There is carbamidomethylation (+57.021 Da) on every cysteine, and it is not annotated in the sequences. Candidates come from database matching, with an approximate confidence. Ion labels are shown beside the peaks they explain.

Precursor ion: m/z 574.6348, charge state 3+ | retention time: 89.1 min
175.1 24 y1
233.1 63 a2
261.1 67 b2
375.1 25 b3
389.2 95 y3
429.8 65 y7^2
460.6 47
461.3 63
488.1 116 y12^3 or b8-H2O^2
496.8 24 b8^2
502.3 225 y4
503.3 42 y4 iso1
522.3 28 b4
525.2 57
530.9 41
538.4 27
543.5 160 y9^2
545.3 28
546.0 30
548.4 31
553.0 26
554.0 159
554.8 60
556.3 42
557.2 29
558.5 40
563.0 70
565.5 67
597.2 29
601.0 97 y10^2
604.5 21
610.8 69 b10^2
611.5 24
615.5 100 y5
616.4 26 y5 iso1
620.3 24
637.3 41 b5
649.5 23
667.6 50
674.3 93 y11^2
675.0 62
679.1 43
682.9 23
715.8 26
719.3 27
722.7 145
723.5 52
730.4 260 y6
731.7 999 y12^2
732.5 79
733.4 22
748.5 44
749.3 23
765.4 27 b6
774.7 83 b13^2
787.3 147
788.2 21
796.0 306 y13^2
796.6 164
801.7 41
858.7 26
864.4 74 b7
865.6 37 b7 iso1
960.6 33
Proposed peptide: MENFDKVKDIIVDR
ID confidence: very strong
Other candidates: n/a
Mods: none; Chemical formula: C75H124N20O24S; Calculated mass: 1720.8818 Da; Matched intensity: 62%; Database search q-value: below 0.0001; Species: Staphylococcus aureus; Neutral mass: 1720.883 Da; Order not shown by the fragments: V12-D13

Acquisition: Source organism: Staphylococcus aureus subsp. aureus str. Newman. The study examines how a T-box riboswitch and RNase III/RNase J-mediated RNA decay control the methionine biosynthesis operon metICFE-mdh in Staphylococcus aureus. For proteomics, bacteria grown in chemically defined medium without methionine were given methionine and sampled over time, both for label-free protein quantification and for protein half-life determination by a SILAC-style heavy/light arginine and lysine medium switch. Digestion: trypsin. Fragmentation was done with CID. Fragments were measured at unit resolution, so match them within 0.5 m/z.